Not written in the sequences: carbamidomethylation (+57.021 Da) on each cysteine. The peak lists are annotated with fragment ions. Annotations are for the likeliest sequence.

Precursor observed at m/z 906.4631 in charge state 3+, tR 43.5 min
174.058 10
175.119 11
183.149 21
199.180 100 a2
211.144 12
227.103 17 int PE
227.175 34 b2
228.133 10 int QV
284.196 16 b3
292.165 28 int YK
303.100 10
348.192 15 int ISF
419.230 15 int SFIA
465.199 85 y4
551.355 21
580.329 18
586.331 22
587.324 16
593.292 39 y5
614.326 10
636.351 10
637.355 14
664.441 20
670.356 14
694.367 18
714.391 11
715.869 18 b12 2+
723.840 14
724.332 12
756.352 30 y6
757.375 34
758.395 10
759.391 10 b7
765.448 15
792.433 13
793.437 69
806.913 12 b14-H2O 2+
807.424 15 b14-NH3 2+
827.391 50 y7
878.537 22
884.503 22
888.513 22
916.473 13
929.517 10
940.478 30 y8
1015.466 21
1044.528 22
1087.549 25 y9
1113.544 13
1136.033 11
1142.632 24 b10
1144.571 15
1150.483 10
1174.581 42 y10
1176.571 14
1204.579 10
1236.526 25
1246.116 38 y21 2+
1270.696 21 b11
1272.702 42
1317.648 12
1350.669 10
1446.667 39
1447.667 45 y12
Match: IIGFDNVRQVQCISFIAYKPEGY
ID confidence: high
Other possibilities: none
Modified residues: only the fixed ones
Elemental formula: C125H189N31O35S
Calculated monoisotopic mass: 2716.3683 Da
Backbone bonds with an ion: 13 of 22
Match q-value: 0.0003
Order not fixed by the main ion series: F4-V7, R8-V10, P20-Y23

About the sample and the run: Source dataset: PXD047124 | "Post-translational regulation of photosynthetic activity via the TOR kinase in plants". Sampled organism(s): Nicotiana benthamiana. Recorded for this sample: material: leaf; treatment: vehicle (DMSO). The proteins underwent trypsin digestion. Setup: Q Exactive, HCD.